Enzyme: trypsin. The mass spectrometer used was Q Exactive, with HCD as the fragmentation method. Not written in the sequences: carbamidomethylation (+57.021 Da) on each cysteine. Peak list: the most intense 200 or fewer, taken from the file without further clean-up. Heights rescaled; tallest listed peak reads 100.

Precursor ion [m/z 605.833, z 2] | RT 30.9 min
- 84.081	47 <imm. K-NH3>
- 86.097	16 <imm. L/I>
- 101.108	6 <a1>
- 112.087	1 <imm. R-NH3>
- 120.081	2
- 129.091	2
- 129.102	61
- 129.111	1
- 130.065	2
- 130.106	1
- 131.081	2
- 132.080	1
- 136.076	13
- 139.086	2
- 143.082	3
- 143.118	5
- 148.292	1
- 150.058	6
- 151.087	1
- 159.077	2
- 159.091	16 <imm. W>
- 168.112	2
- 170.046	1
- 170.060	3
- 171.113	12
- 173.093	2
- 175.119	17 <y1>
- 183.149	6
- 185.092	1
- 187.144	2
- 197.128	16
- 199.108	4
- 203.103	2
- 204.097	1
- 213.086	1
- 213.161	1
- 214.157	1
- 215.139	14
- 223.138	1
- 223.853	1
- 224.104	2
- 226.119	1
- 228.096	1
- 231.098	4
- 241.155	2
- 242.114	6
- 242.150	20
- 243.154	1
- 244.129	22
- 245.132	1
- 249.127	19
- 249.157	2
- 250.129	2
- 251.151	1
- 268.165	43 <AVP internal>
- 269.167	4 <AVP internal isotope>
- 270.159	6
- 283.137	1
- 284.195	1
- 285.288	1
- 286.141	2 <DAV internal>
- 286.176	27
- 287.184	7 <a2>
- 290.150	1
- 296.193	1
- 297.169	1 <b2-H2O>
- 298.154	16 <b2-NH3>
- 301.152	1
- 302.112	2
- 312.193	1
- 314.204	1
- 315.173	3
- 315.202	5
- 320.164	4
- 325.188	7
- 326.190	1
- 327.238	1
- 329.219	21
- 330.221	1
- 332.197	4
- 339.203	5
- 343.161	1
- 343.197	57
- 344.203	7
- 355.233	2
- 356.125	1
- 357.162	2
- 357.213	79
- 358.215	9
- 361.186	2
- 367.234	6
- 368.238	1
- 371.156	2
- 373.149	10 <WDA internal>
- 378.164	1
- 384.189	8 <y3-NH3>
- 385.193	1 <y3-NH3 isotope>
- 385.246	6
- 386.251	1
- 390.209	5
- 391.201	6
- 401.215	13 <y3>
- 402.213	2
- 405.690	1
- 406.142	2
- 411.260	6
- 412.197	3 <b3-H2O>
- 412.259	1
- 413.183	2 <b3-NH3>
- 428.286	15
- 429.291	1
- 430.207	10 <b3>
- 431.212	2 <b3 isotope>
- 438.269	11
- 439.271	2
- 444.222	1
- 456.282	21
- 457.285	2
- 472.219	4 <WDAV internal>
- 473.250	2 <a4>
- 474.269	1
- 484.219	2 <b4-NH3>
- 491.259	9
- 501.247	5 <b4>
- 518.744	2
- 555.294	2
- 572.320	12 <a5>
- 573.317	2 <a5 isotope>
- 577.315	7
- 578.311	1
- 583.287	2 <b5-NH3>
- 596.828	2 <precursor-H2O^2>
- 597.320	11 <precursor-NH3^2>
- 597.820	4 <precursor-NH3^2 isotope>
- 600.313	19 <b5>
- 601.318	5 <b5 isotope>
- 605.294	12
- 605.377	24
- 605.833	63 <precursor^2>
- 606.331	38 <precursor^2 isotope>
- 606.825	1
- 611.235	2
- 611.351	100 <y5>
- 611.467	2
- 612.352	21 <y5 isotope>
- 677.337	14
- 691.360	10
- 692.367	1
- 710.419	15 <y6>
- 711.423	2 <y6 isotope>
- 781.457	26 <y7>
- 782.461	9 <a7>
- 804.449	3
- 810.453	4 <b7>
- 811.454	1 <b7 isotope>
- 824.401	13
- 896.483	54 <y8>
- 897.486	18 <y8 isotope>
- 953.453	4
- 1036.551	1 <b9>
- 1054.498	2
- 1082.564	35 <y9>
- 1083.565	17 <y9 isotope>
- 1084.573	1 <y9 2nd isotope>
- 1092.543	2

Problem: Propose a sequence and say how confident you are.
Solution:
- KWDAVPIPER 0.99

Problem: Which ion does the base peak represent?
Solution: The signal at m/z 611.351 is annotated y5: the last 5 residues (PIPER), charge 1+.

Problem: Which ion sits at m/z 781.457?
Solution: The peak at m/z 781.457 is y7: the last 7 residues (AVPIPER), charge 1+.